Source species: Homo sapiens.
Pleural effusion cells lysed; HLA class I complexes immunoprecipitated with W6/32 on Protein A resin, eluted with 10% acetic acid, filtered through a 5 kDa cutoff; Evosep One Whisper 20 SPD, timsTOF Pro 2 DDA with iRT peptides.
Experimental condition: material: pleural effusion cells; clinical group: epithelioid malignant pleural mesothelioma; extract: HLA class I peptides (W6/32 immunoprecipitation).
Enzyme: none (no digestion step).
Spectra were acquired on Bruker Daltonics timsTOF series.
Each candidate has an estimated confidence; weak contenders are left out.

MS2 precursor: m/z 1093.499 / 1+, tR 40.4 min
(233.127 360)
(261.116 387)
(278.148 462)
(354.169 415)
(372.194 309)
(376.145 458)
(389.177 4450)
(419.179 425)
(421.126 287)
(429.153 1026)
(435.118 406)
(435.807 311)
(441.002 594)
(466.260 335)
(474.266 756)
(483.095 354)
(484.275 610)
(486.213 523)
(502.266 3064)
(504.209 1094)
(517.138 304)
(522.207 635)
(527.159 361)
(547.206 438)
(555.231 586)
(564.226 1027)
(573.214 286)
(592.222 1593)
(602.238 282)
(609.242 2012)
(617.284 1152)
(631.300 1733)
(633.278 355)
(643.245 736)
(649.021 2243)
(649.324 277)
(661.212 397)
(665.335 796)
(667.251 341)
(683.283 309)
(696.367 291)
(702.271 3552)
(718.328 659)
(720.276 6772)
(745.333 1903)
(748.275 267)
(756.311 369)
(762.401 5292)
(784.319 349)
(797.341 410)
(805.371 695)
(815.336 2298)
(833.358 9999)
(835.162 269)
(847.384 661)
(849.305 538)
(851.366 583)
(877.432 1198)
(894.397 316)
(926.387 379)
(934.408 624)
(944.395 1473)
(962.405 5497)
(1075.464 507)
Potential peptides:
1) SEDPYQLEL (confidence 99%)
Molecular formula: C48H72N10O19
Calculated monoisotopic mass: 1092.4975 Da
From protein: Cyclic AMP-responsive element-binding protein 3 (CREB3, O43889)
Location: 271-279
Species: Homo sapiens
Matched peaks: 376.145 (int(DPY)) | 389.177 (int(PYQ)) | 429.153 (b4) | 484.275 (y4-H2O) | 502.266 (int(PYQL)) | 504.209 (int(DPYQ)) | 564.226 (a5) | 592.222 (b5) | 631.300 (int(PYQLE)) | 665.335 (y5) | 702.271 (b6-H2O) | 720.276 (b6) | 762.401 (y6) | 805.371 (a7) | 815.336 (b7-H2O) | 833.358 (b7) | 877.432 (y7) | 934.408 (a8) | 944.395 (b8-H2O) | 962.405 (b8) | 1075.464 (prec-H2O)